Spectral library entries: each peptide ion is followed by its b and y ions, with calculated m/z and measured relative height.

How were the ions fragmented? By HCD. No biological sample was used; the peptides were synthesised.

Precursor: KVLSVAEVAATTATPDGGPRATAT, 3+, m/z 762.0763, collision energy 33
120.0655 | 12 y1,
228.1707 | 4 b2,
341.2547 | 8 b3,
413.7553 | 8 b8++,
449.2738 | 19 b9++,
471.7356 | 25 y10++,
484.7924 | 7 b10++,
522.2595 | 8 y11++,
527.3552 | 5 b5,
598.3923 | 4 b6,
616.3413 | 6 y6,
727.4349 | 17 b7,
730.3842 | 36 y8,
826.5033 | 20 b8,
845.4112 | 19 y9,
897.5404 | 21 b9,
942.4639 | 100 y10,
968.5775 | 15 b10,
1043.5116 | 23 y11,
1114.5487 | 12 y12,
1215.5964 | 7 y13

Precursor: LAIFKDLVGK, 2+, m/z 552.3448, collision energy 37
147.1128 | 21 y1,
185.1284 | 84 b2,
204.1343 | 69 y2,
298.2125 | 18 b3,
303.2027 | 25 y3,
330.2080 | 5 y6++,
403.7422 | 29 y7++,
416.2867 | 23 y4,
445.2809 | 1 b4,
460.2842 | 21 y8++,
495.8028 | 26 y9++,
531.3137 | 44 y5,
659.4086 | 56 y6,
688.4028 | 22 b6,
801.4869 | 7 b7,
806.4771 | 100 y7,
900.5553 | 1 b8,
919.5612 | 29 y8,
990.5983 | 13 y9

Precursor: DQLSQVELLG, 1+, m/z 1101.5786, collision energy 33
189.1234 | 2 y2,
244.0928 | 100 b2,
302.2074 | 2 y3,
357.1768 | 84 b3,
431.2500 | 1 y4,
444.2089 | 42 b4,
572.2675 | 20 b5,
671.3359 | 35 b6,
800.3785 | 20 b7,
913.4625 | 11 b8,
1026.5466 | 1 b9

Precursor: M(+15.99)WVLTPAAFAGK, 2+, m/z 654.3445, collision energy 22
147.1128 | 1 y1,
204.1343 | 3 y2,
275.1714 | 5 y3,
331.1870 | 1 y7++,
334.1220 | 57 b2,
422.2398 | 4 y4,
433.1904 | 78 b3,
493.2769 | 2 y5,
546.2745 | 19 b4,
647.3221 | 16 b5,
661.3668 | 48 y7,
762.4145 | 46 y8,
815.4120 | 1 b7,
875.4985 | 100 y9,
886.4492 | 2 b8,
974.5670 | 64 y10,
1033.5176 | 2 b9,
1104.5547 | 3 b10,
1160.6462 | 4 y11

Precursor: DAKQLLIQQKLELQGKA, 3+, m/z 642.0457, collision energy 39
187.0713 | 15 b2,
218.1499 | 62 y2,
275.1714 | 84 y3,
315.1663 | 36 b3,
335.2001 | 7 b6++,
403.2299 | 37 y4,
443.2249 | 72 b4,
516.3140 | 36 y5,
556.3090 | 100 b5,
628.3721 | 17 y11++,
645.3566 | 33 y6,
669.3930 | 84 b6,
741.4561 | 12 y13++,
758.4407 | 47 y7,
782.4771 | 26 b7,
886.5356 | 34 y8,
910.5356 | 12 b8,
1014.5942 | 11 y9,
1038.5942 | 11 b9,
1142.6528 | 14 y10

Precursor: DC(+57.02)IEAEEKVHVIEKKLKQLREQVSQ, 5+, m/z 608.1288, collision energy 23
147.0764 | 100 y1,
234.1084 | 20 y2,
276.0649 | 26 b2,
389.1489 | 2 b3

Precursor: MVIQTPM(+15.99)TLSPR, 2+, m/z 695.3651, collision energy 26
175.1190 | 1 y1,
231.1162 | 60 b2,
272.1717 | 10 y2,
344.2002 | 17 b3,
359.2037 | 18 y3,
409.2155 | 12 y7++,
459.7393 | 6 y8++,
472.2588 | 8 b4,
523.7686 | 7 y9++,
573.3065 | 16 b5,
580.3106 | 20 y10++,
629.8448 | 1 y11++,
720.3709 | 2 y6,
817.4236 | 100 y7,
918.4713 | 63 y8,
1046.5299 | 48 y9,
1159.6140 | 22 y10,
1258.6824 | 1 y11

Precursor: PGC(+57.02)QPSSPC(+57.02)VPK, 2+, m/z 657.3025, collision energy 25
147.1128 | 1 y1,
155.0815 | 2 b2,
244.1656 | 74 y2,
315.1122 | 22 b3,
343.2340 | 3 y3,
436.2207 | 1 y8++,
443.1707 | 62 b4,
500.2500 | 1 y9++,
540.2235 | 3 b5,
580.2654 | 14 y10++,
600.3174 | 19 y5,
608.7761 | 3 y11++,
627.2555 | 3 b6,
687.3494 | 5 y6,
714.2875 | 12 b7,
774.3815 | 6 y7,
871.4342 | 100 y8,
971.3710 | 6 b9,
999.4928 | 9 y9,
1070.4393 | 44 b10,
1159.5234 | 2 y10,
1216.5449 | 6 y11

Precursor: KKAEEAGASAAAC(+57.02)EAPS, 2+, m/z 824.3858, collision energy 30
203.1026 | 100 y2,
257.1972 | 1 b2,
274.1397 | 13 y3,
328.2343 | 2 b3,
403.1823 | 1 y4,
457.2769 | 2 b4,
472.2458 | 1 b10++,
507.7644 | 3 b11++,
543.2829 | 5 b12++,
563.2130 | 1 y5,
586.3195 | 3 b5,
623.2982 | 7 b13++,
634.2501 | 1 y6,
657.3566 | 4 b6,
687.8195 | 22 b14++,
723.3381 | 42 b15++,
771.8645 | 3 b16++,
785.4152 | 7 b8,
872.4472 | 3 b9,
943.4843 | 6 b10,
1014.5214 | 11 b11,
1085.5586 | 14 b12,
1245.5892 | 4 b13,
1374.6318 | 10 b14,
1445.6689 | 36 b15

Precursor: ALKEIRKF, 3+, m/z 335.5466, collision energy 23
166.0863 | 4 y1,
185.1284 | 8 b2,
282.1868 | 29 y4++,
294.1812 | 1 y2,
313.2234 | 2 b3,
346.7081 | 4 y5++,
356.2292 | 1 b6++,
410.7556 | 100 y6++,
420.2767 | 4 b7++,
442.2660 | 9 b4,
450.2823 | 3 y3,
467.2976 | 49 y7++,
563.3664 | 7 y4,
692.4090 | 20 y5,
820.5040 | 1 y6